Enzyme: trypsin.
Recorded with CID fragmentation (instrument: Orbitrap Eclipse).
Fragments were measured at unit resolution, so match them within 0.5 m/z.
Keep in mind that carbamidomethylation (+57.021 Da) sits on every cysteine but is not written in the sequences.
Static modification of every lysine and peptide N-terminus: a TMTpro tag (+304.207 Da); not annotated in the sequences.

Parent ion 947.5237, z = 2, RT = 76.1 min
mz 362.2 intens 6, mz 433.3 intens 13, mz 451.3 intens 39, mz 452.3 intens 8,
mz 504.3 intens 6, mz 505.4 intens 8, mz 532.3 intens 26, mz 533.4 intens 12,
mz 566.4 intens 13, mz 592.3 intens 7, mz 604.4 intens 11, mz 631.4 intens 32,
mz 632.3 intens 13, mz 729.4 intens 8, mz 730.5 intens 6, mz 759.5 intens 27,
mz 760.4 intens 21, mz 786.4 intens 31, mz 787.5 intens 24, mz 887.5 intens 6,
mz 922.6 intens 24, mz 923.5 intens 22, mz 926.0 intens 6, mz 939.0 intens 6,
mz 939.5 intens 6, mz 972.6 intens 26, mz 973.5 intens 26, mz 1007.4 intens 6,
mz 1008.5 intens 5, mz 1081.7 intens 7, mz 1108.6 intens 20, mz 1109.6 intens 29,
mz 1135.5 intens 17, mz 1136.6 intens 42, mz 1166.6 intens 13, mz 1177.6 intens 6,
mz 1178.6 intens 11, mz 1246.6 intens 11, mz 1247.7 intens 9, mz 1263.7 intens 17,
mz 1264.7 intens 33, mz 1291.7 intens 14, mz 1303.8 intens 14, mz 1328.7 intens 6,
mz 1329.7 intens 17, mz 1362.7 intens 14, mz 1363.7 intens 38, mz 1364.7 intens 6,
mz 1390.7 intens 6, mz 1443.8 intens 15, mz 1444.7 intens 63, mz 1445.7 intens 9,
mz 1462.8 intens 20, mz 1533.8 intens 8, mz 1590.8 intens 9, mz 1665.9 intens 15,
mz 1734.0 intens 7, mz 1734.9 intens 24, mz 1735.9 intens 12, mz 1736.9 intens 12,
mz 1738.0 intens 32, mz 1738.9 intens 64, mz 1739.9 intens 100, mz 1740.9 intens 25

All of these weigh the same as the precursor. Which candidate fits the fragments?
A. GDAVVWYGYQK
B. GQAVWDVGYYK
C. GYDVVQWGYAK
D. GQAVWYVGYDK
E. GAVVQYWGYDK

Best fit: E

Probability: 0.99
Assignments: 1444.7 y9-NH3 | 451.3 y1 | 631.4 b4 | 786.4 y4 | 759.5 b5 | 972.6 y5 | 532.3 b3 | 922.6 b6 | 1108.6 b7 | 1263.7 y7 | 1135.5 y6 | 1443.8 b10 | 1362.7 y8 | 566.4 y2 | 433.3 b2 or y1-H2O | 533.4 b3 M+1 | 1246.6 y7-NH3 | 1247.7 y7-NH3 M+1 | 1445.7 y9-NH3 M+1 | 452.3 y1 M+1 | 729.4 y3 | 504.3 a3 | 1328.7 b9 | 362.2 b1